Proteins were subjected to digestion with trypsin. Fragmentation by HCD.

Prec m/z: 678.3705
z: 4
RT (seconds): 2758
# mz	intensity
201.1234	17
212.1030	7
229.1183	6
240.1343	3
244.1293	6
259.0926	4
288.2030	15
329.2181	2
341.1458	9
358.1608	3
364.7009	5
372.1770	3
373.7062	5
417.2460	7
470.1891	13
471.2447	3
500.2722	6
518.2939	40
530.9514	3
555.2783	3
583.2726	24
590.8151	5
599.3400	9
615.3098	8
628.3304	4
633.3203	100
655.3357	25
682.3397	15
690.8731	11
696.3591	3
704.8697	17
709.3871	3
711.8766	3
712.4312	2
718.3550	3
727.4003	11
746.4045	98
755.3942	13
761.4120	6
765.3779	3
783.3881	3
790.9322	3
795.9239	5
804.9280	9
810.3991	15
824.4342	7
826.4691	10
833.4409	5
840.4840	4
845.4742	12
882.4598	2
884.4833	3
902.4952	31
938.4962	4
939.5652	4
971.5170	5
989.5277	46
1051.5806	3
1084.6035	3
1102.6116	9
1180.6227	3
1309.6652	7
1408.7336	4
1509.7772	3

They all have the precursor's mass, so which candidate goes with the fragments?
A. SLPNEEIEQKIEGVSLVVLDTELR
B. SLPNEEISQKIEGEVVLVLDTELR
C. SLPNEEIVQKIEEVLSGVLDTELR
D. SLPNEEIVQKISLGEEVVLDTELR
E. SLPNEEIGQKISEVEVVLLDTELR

Candidate C. Matches among the b and y ions: 9 for A, 9 for B, 17 for C, 10 for D and 8 for E.

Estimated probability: 0.99
Interpreted peaks: {"288.2030": "y2", "417.2460": "y3", "518.2939": "y4", "633.3203": "y5", "746.4045": "y6", "373.7062": "y6++", "845.4742": "y7", "902.4952": "y8", "989.5277": "y9", "1102.6116": "y10", "201.1234": "b2", "783.3881": "b7", "882.4598": "b8", "690.8731": "b12++", "1509.7772": "b13", "755.3942": "b13++", "804.9280": "b14++", "615.3098": "y5-H2O", "364.7009": "y6-H2O++", "884.4833": "y8-H2O", "971.5170": "y9-H2O", "1084.6035": "y10-H2O", "765.3779": "b7-H2O", "795.9239": "b14-H2O++", "212.1030": "int(PN)", "229.1183": "int(EV)", "244.1293": "int(SGV)", "259.0926": "int(EE)", "341.1458": "int(PNE)", "358.1608": "int(EEV)", "372.1770": "int(EEI)", "470.1891": "int(PNEE)", "471.2447": "int(EEIV)", "500.2722": "int(KIEE)", "583.2726": "int(PNEEI)", "682.3397": "int(PNEEIV)"}